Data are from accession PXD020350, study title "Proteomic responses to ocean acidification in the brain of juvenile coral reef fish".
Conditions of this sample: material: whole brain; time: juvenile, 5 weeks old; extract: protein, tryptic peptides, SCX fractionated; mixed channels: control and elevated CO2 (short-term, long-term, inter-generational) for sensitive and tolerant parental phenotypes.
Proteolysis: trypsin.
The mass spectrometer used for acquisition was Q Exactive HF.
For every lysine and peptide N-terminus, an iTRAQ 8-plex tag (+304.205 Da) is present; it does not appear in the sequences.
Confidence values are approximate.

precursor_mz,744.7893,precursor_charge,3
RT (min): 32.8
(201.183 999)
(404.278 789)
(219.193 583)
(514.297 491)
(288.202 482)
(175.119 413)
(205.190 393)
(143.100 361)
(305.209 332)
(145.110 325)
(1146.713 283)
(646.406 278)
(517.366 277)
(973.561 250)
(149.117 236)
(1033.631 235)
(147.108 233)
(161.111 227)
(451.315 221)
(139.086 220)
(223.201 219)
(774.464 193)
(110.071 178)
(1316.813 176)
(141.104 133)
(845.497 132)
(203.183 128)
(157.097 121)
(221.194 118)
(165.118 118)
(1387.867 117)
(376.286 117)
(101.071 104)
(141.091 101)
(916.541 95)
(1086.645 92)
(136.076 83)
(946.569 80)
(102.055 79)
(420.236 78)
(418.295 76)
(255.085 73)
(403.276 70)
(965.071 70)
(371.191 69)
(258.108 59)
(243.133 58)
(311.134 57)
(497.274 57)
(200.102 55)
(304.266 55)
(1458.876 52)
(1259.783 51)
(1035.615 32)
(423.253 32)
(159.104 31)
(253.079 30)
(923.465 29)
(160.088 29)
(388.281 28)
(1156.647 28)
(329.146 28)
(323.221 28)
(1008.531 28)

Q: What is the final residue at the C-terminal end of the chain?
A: R (arginine).

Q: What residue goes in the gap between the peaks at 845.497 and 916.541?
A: Measured gap 71.044 versus residue mass 71.037: a match to alanine (A).

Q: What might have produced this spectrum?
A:
#1 VLEQAAGILSKPELR 99%

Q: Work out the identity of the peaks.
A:
immonium Q: 101.071
immonium E: 102.055
y1: 175.119
int. QA: 200.102
int. LE: 243.133
int. EQ: 258.108
y2: 288.202
intact tag: 305.209
int. EQA-H2O: 311.134
int. EQA: 329.146
int. LEQ: 371.191
a1: 376.286
b1: 404.278
y4-NH3: 497.274
y4: 514.297
b2: 517.366
b3: 646.406
b4: 774.464
b5: 845.497
b6: 916.541
b7: 973.561
y6: 1033.631
b8: 1086.645
y7: 1146.713
y8: 1259.783
y9: 1316.813
y10: 1387.867
y11: 1458.876

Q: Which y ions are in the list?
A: y1, y2, y4, y6, y7, y8, y9, y10 and y11.

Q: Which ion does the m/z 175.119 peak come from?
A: m/z 175.119: y1, the last residue (R), charge 1+.

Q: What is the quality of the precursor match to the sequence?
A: Calculated m/z: 744.7894; error: -0.1 ppm.